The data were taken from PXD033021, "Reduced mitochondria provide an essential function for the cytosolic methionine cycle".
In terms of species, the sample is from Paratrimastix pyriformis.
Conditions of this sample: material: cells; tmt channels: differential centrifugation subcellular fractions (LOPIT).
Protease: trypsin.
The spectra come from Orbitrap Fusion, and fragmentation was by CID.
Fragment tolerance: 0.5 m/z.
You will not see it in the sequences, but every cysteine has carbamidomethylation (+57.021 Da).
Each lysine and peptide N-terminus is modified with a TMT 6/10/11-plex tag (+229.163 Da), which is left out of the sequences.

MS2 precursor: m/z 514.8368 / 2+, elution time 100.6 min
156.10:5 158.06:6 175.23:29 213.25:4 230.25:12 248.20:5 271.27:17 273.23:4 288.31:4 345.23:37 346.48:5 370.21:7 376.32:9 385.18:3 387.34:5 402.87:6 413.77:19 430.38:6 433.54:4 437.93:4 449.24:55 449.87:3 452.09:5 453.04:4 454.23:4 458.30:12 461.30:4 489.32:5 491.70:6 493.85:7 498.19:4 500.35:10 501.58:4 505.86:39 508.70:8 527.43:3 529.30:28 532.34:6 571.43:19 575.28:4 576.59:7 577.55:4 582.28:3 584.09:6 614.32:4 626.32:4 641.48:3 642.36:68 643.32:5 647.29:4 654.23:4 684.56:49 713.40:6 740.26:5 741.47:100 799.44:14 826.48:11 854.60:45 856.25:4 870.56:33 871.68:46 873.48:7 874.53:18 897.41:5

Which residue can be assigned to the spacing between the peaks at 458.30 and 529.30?
They sit 71.00 apart, and that matches alanine (A) (residue mass 71.04).

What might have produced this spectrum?
DIAIVLR
ID confidence: 99%
Competing matches: none

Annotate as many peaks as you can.
741.47 b5; 642.36 b4; 684.56 y6; 854.60 b6; 505.86 precursor-18^2; 345.23 b1; 175.23 y1; 529.30 b3; 571.43 y5; 271.27 y2-17; 458.30 b2; 500.35 y4; 430.38 a2; 643.32 b4 isotope; 387.34 y3; 288.31 y2

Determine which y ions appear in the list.
y1, y2, y3, y4, y5 and y6.

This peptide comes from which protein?
ABC3 transporter permease C-terminal domain-containing protein (PAPYR_3178, A0ABQ8UQ25), residues 1117 to 1123.